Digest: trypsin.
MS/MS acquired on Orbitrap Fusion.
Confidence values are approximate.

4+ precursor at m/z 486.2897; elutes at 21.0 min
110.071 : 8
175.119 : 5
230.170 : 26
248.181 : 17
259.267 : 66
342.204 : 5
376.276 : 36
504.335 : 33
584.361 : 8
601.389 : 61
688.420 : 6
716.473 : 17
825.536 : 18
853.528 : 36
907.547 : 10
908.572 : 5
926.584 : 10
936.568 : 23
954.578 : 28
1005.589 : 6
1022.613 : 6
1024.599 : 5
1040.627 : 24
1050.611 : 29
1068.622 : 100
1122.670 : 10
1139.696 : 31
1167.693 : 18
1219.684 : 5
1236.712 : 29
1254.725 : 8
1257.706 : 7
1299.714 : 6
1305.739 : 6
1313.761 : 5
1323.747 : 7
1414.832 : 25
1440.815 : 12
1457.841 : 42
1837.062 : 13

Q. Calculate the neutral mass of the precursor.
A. 1941.130 Da, which is the difference m/z − 1.00728 multiplied by 4.

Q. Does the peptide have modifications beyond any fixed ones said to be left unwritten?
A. Yes, record a TMT 6/10/11-plex tag on the N-terminus, a TMT 6/10/11-plex tag on K1 and a TMT 6/10/11-plex tag on K11.

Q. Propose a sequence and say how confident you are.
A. {"[TMT6plex]-K[TMT6plex]EHTNVSSPQK[TMT6plex]": "confident, 99%"}

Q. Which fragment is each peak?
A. 1068.622 -> b(5)+ | 601.389 -> y(3)+ | 376.276 -> y(1)+ | 853.528 -> b(3)+ | 504.335 -> y(2)+ | 1139.696 -> a(6)+ | 1050.611 -> b(5)-H2O+ | 1236.712 -> b(7)-H2O+ | 954.578 -> b(4)+ | 230.170 -> intact tag | 1040.627 -> a(5)+ | 936.568 -> b(4)-H2O+ | 825.536 -> a(3)+ | 1167.693 -> b(6)+ | 716.473 -> b(2)+ | 926.584 -> a(4)+ | 110.071 -> H immonium | 1254.725 -> b(7)+ | 584.361 -> y(3)-NH3+ | 1323.747 -> b(8)-H2O+ | 688.420 -> y(4)+